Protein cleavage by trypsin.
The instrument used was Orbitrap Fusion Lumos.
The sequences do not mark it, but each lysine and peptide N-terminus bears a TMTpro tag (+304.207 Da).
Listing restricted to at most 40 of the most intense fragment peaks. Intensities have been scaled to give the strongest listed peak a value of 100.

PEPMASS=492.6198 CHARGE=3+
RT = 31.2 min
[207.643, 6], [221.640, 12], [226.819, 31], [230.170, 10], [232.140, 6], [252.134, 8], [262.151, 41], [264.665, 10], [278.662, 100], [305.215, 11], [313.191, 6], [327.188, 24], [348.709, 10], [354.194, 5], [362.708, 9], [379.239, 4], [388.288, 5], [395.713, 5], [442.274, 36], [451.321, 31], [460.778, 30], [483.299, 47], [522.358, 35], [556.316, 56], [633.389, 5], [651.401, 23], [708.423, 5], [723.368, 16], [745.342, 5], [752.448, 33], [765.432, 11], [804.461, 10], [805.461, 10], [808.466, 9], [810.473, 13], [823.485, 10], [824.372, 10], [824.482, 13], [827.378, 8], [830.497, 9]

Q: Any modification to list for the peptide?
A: Reportable modification: yes; deamidation on Q6.

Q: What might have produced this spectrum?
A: HNPATQ[+0.9840]AK
How sure: 99%

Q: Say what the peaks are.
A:
- 451.32: y1
- 522.36: y2
- 651.40: y3
- 752.45: y4
- 823.49: y5
- 460.78: y6 2+
- 442.27: b1
- 221.64: b1 2+
- 556.32: b2
- 278.66: b2 2+
- 327.19: b3 2+
- 362.71: b4 2+
- 633.39: y3-H2O
- 354.19: b4-NH3 2+
- 305.22: intact tag

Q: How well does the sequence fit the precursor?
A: The calculated m/z is 492.6203, so the error is -0.9 ppm.

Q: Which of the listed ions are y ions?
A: y1, y2, y3, y4, y5 and y6.